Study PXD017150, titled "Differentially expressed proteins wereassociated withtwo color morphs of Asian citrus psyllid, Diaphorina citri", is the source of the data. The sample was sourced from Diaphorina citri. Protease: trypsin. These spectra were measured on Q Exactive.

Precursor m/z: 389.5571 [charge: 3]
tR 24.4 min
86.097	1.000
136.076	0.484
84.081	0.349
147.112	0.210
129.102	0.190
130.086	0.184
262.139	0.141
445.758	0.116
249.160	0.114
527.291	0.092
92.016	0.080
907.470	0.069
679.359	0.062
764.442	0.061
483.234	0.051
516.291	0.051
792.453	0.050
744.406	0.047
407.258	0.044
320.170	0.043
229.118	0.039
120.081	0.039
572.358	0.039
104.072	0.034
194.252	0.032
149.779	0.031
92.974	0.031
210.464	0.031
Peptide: IYYRPVIDK
Reliability: 0.99
Modified residues: none
Molecular formula: C56H87N13O14
Calculated mass: 1165.6495 Da
Precursor error: -0.1 ppm
Bond coverage: 4 of 8
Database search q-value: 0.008
Protein match: Succinate dehydrogenase [ubiquinone] flavoprotein subunit, mitochondrial (LOC103524445, A0A3Q0IHL7)
Species: Diaphorina citri
Order taken from the database: Y3-I7
Ion assignments:
86.097 imm L/I
136.076 imm Y
84.081 imm K-17
147.112 y1
129.102 y1-18
130.086 y1-17
262.139 y2
445.758 y7^2
249.160 a2
527.291 y8^2
483.234 internal YYR
516.291 internal YRPV
320.170 internal YR
229.118 internal ID